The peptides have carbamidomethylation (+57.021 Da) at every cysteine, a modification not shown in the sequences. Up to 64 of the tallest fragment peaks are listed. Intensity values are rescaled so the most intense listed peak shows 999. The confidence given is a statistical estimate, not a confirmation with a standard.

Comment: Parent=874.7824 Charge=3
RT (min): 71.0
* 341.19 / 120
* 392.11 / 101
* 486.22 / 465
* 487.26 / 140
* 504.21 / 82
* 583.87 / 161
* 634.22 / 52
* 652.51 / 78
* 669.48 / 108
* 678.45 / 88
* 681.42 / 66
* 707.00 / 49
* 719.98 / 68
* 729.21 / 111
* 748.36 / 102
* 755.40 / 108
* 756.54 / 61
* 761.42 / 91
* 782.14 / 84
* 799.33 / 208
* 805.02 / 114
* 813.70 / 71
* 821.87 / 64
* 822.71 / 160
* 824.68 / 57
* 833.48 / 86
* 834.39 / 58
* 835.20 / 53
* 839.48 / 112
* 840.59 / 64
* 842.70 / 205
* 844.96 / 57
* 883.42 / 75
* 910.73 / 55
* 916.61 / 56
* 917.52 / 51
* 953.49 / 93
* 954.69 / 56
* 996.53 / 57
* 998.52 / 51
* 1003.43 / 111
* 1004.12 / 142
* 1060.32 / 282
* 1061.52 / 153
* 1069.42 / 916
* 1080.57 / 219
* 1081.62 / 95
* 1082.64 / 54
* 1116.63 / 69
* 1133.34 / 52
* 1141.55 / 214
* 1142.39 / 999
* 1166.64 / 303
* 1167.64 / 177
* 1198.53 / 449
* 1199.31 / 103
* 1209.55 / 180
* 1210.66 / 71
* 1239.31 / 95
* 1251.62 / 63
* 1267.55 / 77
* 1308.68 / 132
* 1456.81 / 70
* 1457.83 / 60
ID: NLIYITCHLKVTPADQGPDPQNK
Probability: 99%
Other candidates: none
Calculated monoisotopic mass: 2621.3272 Da | Mass error: -0.7 ppm | Backbone bonds with an ion: 11 of 22 | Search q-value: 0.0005 | Neutral mass: 2621.325 Da
What each peak is:
| m/z | ion |
|---|---|
| 1069.42 | y10 |
| 486.22 | y4 |
| 1198.53 | y21++ |
| 1166.64 | y11 |
| 1060.32 | y19++ or b19-H2O++ |
| 1141.55 | y20++ |
| 799.33 | y21+++ |
| 1167.64 | y11 iso1 |
| 583.87 | y11++ |
| 341.19 | b3 |
| 729.21 | b12++ |
| 1003.43 | y18++ |
| 755.40 | y7 |
| 669.48 | b11-H2O++ or y18+++ |
| 748.36 | y14++ |
| 761.42 | y20+++ |
| 678.45 | b11++ |
| 504.21 | b4 |
| 1267.55 | y12 |
| 883.42 | y8 |
| 1456.81 | b12 |
| 719.98 | b12-H2O++ |
| 756.54 | y7 iso1 |
| 1457.83 | b12 iso1 |
| 634.22 | y12++ |

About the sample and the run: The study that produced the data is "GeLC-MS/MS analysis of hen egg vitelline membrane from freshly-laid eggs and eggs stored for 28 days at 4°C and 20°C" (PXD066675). The sample was prepared from Gallus gallus. Conditions of this sample: strain: Lohmann Tradition laying hens; material: egg vitelline membrane; time: 28 days storage; treatment: storage at 20 °C. The protease used was trypsin. Measurements were performed with LTQ Orbitrap Velos as the instrument. Fragment masses are of low resolution, good to about 0.5 m/z.